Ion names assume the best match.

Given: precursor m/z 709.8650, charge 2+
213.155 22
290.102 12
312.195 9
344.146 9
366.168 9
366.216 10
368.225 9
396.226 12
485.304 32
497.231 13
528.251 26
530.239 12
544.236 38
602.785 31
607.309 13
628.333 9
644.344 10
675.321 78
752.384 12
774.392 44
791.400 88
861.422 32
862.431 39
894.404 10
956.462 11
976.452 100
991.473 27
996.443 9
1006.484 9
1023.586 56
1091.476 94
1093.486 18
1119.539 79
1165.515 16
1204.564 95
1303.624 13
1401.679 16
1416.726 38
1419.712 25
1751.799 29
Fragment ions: y5 607.31, y7 791.40, y8 862.43, y9 991.47, y11 1119.54, b7 628.33
Top candidate: ISVGAEAPSMIDTK [90%]
Monoisotopic mass: 1417.7123 Da; Share of listed intensity explained: 21%; Bonds covered: 5 of 13; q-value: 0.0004; From protein: 5-oxoprolinase (Oplah, Q8K010); Organism: Mus musculus; Order not fixed by the main ion series: I1-V3, G4-A5, P8-S9, M10-K14

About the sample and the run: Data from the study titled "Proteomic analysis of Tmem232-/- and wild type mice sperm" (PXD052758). The sample derives from Mus musculus. The sample: material: sperm from caudal epididymis; time: 8 weeks old; multiplexed genotypes: Tmem232 knockout and wild type. Enzyme used for proteolysis: trypsin. Recorded on timsTOF Pro. Processing: isotope clusters collapsed and converted to charge 1; other peaks left as measured.